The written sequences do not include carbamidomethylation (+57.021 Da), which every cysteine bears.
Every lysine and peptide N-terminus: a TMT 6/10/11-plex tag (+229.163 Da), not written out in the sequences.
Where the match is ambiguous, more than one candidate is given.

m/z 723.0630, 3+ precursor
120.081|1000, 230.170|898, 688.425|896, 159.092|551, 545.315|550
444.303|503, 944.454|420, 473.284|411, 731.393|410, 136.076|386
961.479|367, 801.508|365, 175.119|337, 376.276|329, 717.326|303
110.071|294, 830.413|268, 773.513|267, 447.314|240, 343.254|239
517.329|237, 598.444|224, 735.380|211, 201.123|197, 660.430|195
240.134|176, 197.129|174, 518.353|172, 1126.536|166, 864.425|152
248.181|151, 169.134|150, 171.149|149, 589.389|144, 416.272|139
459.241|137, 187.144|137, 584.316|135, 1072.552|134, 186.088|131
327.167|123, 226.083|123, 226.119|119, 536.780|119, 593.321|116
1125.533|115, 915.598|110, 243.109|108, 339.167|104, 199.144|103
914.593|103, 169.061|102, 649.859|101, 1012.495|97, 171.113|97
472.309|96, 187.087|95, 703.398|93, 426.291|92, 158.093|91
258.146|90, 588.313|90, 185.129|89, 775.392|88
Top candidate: LTPFILQNFEFDANIR
Estimated confidence: firm, 99%
Close rivals: -
Elemental formula: C99[13C]4H156N23[15N]O27; Precursor error: -0.2 ppm; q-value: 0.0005; Source protein: LD12115p (Dmel\CG7289, Q9VQ60); Position in protein: 73-88; Neutral mass: 2166.167 Da
Identified fragments:
mz,ion
120.081,Imm-F
230.170,intact tag
688.425,b4
444.303,b2
473.284,y4
801.508,b5
175.119,y1
773.513,a5
343.254,b1
735.380,y6
660.430,a4
864.425,y7
1125.533,y9
915.598,b6+i
914.593,b6
426.291,b2-18
158.093,y1-17
588.313,y5

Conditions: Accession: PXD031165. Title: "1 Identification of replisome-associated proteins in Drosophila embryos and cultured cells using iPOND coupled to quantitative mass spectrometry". The sample analysed here came from Drosophila melanogaster. Sample details: extract: iPOND streptavidin pull-down of EdU-labelled nascent chromatin; multiplexed conditions: EdU pulse and thymidine chase replicates. Proteins were proteolysed with trypsin. Fragmentation type: HCD.